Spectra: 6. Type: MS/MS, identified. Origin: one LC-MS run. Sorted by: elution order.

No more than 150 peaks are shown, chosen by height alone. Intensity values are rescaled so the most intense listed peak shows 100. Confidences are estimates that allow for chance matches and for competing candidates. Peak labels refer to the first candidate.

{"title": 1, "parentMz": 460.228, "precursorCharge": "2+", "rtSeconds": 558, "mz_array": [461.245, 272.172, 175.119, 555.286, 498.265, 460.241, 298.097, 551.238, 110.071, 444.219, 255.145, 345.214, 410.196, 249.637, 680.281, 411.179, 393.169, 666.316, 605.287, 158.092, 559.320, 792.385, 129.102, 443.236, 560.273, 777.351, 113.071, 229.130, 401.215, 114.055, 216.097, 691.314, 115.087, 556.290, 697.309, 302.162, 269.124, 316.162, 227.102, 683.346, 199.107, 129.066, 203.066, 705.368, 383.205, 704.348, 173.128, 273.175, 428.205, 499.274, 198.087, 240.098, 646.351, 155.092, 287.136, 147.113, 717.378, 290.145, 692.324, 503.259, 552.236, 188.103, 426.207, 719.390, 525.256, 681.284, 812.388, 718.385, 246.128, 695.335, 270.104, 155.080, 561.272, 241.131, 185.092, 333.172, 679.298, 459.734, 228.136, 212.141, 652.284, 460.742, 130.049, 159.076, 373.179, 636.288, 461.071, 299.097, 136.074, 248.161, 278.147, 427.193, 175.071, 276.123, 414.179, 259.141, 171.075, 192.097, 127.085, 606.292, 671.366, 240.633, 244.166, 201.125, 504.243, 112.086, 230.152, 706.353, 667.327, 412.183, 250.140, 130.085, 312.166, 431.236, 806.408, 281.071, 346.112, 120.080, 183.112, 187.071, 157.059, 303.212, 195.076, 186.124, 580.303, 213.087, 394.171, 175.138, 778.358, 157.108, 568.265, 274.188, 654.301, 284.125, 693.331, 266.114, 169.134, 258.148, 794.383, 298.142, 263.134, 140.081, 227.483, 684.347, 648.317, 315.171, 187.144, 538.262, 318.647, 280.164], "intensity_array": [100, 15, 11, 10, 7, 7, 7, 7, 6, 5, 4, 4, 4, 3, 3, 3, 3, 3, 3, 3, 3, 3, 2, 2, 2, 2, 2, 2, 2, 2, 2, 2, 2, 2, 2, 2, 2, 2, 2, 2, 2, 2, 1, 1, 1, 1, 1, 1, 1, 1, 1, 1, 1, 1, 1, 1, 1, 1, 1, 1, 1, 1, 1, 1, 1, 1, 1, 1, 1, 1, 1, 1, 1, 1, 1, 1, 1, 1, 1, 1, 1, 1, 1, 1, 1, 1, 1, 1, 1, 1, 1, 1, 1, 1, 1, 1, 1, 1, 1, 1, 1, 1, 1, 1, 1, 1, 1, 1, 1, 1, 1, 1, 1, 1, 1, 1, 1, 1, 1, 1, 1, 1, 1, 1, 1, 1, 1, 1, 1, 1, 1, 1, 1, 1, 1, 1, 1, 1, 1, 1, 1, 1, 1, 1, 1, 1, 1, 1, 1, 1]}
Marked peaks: 175.12 y1, 290.15 y2, 504.24 y4, 605.29 y5, 216.10 b2, 157.11 y1-H2O, 158.09 y1-NH3, 198.09 b2-H2O, 298.14 b3-NH3, 188.10 a2, 112.09 imm. R-NH3, 606.29 y5 isotope
Ranking:
1) NTVTVDDR (prob. 98%)
Order taken from the database: N1-T2, V5-D6

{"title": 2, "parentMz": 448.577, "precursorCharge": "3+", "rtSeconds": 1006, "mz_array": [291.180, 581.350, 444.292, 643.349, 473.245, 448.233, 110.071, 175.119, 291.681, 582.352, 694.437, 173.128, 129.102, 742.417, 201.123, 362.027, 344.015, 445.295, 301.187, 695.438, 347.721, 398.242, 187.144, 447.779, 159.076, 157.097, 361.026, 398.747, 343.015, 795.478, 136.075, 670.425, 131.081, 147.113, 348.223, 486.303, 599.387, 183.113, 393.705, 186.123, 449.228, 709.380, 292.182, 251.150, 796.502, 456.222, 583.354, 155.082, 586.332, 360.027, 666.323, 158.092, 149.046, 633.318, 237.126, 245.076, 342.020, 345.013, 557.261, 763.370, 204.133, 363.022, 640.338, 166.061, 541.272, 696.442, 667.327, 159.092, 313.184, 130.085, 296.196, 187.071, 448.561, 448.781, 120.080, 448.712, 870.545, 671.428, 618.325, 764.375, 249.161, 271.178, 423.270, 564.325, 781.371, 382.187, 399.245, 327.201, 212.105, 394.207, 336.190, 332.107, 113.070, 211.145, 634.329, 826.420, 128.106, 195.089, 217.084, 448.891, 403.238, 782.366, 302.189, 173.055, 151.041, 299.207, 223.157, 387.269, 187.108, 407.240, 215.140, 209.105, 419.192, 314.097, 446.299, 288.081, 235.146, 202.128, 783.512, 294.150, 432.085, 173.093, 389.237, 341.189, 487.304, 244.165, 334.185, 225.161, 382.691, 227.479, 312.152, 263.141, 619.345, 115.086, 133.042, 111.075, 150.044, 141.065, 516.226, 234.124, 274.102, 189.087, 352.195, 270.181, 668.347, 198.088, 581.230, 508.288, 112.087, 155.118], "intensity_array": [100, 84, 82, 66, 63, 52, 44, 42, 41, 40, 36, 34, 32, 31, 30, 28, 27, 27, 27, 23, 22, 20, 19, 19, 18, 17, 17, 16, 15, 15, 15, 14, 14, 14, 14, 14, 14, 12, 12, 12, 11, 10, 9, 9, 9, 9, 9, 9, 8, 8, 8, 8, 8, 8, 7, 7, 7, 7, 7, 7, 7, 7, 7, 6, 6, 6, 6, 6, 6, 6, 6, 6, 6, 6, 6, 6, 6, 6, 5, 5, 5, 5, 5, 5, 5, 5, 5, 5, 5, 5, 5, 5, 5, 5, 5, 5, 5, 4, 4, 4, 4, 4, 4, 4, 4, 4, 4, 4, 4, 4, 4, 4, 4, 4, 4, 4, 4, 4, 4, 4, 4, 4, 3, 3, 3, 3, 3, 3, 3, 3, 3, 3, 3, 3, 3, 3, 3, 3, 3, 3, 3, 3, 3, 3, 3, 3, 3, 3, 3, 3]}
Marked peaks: 147.11 y1, 204.13 y2, 301.19 y3, 486.30 y5, 599.39 y6, 670.43 y7, 783.51 y8, 870.55 y9, 159.08 b2, 129.10 y1-H2O, 130.09 y1-NH3, 186.12 y2-H2O, 187.11 y2-NH3, 235.15 y5-NH3^2+, 327.20 y7-NH3^2+, 141.07 b2-H2O, 212.11 b3-H2O, 131.08 a2, 302.19 y3 isotope, 487.30 y5 isotope, 671.43 y7 isotope
Ranking:
1) ASADESLALGKPGK (prob. 90%)
Order taken from the database: A1-S2, A3-E5, G10-K11
Probably mixed in: VTIHGVIR (2+), giving 175.12 y1, 201.12 b2, 387.27 y3, 444.29 y4, 508.29 b5, 581.35 y5, 694.44 y6, 795.48 y7

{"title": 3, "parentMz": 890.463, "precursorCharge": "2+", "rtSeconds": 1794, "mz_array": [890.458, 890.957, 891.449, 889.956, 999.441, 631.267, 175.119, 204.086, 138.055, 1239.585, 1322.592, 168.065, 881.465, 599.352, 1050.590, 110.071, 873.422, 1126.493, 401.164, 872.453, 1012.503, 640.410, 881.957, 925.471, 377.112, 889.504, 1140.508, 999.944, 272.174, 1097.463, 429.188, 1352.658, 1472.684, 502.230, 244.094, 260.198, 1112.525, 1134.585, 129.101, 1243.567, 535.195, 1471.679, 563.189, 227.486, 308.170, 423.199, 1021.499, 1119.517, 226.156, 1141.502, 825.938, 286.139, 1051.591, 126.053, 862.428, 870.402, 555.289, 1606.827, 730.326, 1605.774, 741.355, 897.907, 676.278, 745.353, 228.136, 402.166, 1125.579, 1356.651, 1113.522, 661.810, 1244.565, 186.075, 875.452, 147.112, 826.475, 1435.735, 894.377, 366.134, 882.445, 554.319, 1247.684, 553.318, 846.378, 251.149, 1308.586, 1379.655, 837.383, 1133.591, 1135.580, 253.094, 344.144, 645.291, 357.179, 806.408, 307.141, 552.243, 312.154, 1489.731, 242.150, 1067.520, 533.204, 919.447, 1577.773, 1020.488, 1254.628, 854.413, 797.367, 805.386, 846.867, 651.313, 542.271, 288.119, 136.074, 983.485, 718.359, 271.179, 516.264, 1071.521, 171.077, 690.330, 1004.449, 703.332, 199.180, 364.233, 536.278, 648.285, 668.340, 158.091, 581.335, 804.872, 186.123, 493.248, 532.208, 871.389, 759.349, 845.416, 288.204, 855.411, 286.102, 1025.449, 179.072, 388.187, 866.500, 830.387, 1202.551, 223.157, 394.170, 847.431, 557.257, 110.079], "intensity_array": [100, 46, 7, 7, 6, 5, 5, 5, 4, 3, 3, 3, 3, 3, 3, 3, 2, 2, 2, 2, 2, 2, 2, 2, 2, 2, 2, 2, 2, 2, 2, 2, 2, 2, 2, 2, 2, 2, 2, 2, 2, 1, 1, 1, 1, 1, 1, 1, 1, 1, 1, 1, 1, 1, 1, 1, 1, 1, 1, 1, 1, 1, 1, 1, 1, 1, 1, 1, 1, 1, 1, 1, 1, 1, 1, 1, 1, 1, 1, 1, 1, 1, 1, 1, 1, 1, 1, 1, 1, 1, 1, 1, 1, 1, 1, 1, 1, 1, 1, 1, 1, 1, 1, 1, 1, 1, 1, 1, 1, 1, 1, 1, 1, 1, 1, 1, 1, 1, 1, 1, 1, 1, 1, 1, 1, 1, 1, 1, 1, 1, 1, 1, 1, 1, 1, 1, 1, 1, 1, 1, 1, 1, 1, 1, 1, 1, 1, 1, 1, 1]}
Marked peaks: 175.12 y1, 288.20 y2, 640.41 y6, 866.50 y8, 1050.59 y10, 825.94 y16^2+, 730.33 b7, 1140.51 b11, 1308.59 b13, 158.09 y1-NH3, 271.18 y2-NH3, 881.47 parent-H2O^2+, 890.46 parent^2+, 890.96 parent^2+ isotope, 1051.59 y10 isotope, 1141.50 b11 isotope
Ranking:
1) ELC[Carbamidomethyl]GGGRPSPEPAALLR (prob. 90%)
Order taken from the database: L2-R7, P8-S9, P10-E11, P12-A13, A14-L15

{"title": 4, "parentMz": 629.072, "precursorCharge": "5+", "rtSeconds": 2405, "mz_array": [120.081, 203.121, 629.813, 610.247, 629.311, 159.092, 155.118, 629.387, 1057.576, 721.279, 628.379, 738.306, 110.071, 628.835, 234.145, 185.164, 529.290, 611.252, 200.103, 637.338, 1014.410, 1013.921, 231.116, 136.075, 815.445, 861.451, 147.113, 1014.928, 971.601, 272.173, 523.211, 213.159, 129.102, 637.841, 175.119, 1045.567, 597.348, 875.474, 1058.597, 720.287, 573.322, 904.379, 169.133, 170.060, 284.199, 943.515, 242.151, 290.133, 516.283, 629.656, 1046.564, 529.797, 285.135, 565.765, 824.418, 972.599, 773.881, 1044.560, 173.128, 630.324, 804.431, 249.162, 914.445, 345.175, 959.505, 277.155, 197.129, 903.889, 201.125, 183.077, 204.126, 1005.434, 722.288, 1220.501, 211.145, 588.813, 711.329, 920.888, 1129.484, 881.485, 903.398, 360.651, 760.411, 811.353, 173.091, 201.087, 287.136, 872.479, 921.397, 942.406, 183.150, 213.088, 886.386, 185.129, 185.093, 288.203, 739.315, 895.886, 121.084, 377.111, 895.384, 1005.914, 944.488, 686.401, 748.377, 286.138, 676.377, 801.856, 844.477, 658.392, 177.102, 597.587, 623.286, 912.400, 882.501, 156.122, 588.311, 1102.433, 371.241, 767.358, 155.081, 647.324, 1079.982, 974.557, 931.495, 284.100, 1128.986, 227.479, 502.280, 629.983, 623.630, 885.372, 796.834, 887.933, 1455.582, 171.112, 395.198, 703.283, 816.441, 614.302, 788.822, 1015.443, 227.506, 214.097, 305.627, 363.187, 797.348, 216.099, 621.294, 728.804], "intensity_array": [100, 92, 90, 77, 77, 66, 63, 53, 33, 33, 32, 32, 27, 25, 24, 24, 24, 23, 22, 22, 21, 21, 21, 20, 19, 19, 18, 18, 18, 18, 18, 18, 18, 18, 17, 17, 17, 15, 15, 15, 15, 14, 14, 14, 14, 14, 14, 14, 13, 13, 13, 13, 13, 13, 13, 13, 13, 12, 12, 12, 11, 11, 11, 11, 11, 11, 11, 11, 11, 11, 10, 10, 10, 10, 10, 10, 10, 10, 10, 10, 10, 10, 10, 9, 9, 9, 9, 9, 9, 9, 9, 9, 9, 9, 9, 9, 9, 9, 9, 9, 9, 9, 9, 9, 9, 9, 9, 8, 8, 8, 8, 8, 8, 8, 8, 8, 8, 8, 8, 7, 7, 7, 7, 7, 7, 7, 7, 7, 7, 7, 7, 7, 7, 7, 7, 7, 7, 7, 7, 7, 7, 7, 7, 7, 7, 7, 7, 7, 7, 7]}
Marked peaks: 147.11 y1, 234.15 y2, 363.19 y3, 523.21 y4, 610.25 y5, 305.63 y5^2+, 738.31 y6, 885.37 y7, 942.41 y8, 1220.50 y10, 728.80 y12^2+, 231.12 b2, 1128.99 b19^2+, 129.10 y1-H2O, 345.18 y3-H2O, 173.09 y3-H2O^2+, 720.29 y6-H2O, 721.28 y6-NH3, 360.65 y6-H2O^2+, 903.40 b15-NH3^2+, 203.12 a2, 287.14 internal NTA, 377.11 internal SC[Carbamidomethyl]E, 110.07 imm. H, 120.08 imm. F, 136.08 imm. Y, 159.09 imm. W, 121.08 imm. F isotope, 204.13 a2 isotope, 611.25 y5 isotope, 722.29 y6-NH3 isotope, 739.32 y6 isotope, 1129.48 b19^2+ isotope
Ranking:
1) VMWNTAVHSEFMHDHVDYGFQSC[Carbamidomethyl]ESK (prob. 90%)
Order taken from the database: V1-M2, W3-D14, H15-V16, D17-Y18

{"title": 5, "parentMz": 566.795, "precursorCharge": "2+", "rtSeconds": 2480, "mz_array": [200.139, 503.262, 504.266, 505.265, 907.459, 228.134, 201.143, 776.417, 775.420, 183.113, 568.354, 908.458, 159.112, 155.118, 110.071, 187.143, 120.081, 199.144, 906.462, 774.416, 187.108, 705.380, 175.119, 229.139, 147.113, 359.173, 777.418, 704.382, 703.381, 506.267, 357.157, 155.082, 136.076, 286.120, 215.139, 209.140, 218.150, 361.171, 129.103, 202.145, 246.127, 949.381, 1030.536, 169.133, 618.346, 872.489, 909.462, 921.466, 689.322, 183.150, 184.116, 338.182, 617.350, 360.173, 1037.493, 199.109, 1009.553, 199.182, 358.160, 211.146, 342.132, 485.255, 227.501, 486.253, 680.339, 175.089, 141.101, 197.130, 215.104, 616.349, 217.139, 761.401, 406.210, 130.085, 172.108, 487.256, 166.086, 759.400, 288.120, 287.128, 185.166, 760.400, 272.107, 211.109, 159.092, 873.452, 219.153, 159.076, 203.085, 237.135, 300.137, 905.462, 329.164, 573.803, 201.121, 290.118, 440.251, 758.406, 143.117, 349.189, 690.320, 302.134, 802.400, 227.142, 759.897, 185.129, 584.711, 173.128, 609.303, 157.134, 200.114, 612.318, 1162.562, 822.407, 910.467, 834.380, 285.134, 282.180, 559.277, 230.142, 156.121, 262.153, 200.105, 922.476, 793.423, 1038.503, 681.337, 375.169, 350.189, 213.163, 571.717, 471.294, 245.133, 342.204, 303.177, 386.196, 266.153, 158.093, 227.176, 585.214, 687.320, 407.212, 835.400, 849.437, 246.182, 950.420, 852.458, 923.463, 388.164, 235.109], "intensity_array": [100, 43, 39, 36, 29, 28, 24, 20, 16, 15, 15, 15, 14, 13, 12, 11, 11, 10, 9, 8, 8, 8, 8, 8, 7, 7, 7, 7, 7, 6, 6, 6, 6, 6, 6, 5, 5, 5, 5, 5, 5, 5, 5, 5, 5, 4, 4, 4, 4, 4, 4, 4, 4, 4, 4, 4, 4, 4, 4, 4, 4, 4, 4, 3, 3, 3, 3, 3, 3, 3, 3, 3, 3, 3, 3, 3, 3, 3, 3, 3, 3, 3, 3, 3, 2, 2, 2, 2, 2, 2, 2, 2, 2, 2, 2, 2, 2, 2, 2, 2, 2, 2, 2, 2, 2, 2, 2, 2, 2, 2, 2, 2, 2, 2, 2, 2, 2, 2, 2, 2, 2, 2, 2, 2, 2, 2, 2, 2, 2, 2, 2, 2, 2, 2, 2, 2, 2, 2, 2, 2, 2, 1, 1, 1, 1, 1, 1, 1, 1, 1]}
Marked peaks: 147.11 y1, 218.15 y2, 349.19 y3, 406.21 y4, 503.26 y5, 616.35 y6, 703.38 y7, 774.42 y8, 905.46 y9, 228.13 b2, 359.17 b3, 129.10 y1-H2O, 130.09 y1-NH3, 201.12 y2-NH3, 211.11 b2-NH3, 612.32 b6-H2O, 200.14 a2, 272.11 internal MAS-H2O, 286.12 internal PGM, 290.12 internal MAS, 357.16 internal PGMA, 201.14 a2 isotope, 202.15 a2 2nd isotope, 229.14 b2 isotope, 230.14 b2 2nd isotope, 360.17 b3 isotope, 407.21 y4 isotope
Ranking:
1) NLMASLPGMAK (prob. 99%)
Order taken from the database: N1-L2

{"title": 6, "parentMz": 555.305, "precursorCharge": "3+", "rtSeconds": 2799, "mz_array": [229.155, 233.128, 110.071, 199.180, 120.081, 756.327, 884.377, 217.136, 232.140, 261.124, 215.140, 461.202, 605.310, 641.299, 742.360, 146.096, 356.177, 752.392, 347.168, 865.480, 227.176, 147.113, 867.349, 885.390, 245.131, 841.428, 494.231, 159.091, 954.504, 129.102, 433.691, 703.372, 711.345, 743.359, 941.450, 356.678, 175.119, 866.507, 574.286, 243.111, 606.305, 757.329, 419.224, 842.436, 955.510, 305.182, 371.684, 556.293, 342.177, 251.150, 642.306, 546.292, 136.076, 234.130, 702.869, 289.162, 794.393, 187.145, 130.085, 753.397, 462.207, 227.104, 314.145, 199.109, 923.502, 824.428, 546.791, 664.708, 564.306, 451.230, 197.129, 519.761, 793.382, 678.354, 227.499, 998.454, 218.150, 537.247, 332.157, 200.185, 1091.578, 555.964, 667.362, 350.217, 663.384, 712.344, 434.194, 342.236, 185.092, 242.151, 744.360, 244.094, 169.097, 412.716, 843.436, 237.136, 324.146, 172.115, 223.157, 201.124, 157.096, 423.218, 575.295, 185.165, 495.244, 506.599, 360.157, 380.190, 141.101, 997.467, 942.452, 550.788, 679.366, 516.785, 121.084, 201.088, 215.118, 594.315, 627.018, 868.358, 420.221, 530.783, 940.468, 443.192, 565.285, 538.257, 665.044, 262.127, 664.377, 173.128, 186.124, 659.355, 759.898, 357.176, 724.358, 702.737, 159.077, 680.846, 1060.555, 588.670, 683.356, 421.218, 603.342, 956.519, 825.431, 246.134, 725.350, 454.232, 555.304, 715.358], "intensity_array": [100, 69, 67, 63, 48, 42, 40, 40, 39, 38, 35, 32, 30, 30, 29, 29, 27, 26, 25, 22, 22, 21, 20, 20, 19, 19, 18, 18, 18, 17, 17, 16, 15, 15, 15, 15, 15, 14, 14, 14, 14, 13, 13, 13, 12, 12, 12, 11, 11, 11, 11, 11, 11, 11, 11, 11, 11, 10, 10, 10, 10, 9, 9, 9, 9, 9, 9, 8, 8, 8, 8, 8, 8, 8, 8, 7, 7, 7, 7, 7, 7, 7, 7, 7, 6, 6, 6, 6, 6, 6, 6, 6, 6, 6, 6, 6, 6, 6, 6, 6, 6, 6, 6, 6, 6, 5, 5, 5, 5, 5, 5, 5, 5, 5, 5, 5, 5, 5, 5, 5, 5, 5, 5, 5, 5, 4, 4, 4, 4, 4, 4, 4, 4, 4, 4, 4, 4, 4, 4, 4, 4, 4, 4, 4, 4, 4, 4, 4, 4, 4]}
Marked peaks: 147.11 y1, 218.15 y2, 305.18 y3, 419.22 y4, 605.31 y5, 742.36 y6, 371.68 y6^2+, 841.43 y7, 421.22 y7^2+, 954.50 y8, 1091.58 y9, 546.29 y9^2+, 129.10 y1-H2O, 130.09 y1-NH3, 201.12 y2-NH3, 724.36 y6-H2O, 725.35 y6-NH3, 594.32 y10-NH3^2+, 555.30 parent^3+, 110.07 imm. H, 159.09 imm. W, 546.79 y9^2+ isotope, 743.36 y6 isotope, 744.36 y6 2nd isotope, 842.44 y7 isotope, 843.44 y7 2nd isotope, 955.51 y8 isotope, 956.52 y8 2nd isotope
Ranking:
1) MVKTLHLVHWNSAK (prob. 99%)
Order taken from the database: M1-L5
Probably mixed in: LLQDFFDGR (2+), giving 175.12 y1, 227.18 b2, 232.14 y2, 347.17 y3, 641.30 y5, 756.33 y6, 997.47 y8

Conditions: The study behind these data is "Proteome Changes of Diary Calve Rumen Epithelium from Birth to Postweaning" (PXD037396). In terms of species, the sample is from Bos taurus. Enzymatic digestion was performed using trypsin. These are HCD spectra acquired on Q Exactive HF.